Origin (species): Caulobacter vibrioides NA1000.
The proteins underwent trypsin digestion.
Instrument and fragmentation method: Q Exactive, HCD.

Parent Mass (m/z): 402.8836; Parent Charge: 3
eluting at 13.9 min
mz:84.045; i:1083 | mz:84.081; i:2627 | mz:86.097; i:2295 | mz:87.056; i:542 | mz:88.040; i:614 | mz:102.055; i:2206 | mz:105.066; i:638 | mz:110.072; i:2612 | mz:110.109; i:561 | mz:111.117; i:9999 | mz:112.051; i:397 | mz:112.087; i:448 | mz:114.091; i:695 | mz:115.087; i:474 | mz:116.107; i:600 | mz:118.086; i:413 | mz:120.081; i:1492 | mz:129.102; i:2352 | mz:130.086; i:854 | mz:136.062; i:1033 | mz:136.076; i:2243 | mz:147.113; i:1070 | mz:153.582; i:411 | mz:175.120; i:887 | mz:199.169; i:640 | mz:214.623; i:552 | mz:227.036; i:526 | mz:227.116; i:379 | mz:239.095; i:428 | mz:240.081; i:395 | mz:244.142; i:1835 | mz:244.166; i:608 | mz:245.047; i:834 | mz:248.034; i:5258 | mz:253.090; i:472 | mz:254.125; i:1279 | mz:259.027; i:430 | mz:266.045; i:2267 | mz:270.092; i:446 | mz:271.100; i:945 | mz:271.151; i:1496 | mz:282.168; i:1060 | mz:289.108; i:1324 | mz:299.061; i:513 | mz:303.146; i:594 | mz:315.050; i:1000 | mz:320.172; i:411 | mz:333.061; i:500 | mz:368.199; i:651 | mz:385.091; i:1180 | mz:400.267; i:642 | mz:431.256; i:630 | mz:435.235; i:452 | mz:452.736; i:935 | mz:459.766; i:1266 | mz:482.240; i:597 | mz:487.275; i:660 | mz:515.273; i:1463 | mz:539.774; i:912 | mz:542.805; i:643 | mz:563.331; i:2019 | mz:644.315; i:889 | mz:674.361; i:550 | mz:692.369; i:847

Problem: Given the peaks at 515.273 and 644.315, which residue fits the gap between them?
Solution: Taking the difference yields 129.042, in agreement with glutamate (E), residue mass 129.043.

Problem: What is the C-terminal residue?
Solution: Residue: lysine (K).

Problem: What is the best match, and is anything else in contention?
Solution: NRPFEYRPK
Posterior probability: 99%
Lower-ranked matches: none in contention

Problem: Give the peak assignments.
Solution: 84.045: E-H2O immonium, 84.081: K-NH3 immonium, 87.056: a(1), 102.055: E immonium, 112.087: R-NH3 immonium, 120.081: F immonium, 129.102: y(1)-H2O, 130.086: y(1)-NH3, 136.076: Y immonium, 147.113: y(1), 244.166: y(2), 254.125: b(2)-NH3, 271.151: b(2), 282.168: y(4)++, 368.199: b(3), 400.267: y(3), 482.240: b(7)++, 487.275: a(4), 515.273: b(4), 563.331: y(4), 644.315: b(5), 674.361: y(5)-H2O, 692.369: y(5)

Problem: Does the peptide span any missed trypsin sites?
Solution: No, none.

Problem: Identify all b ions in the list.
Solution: b2, b3, b4, b5 and b7.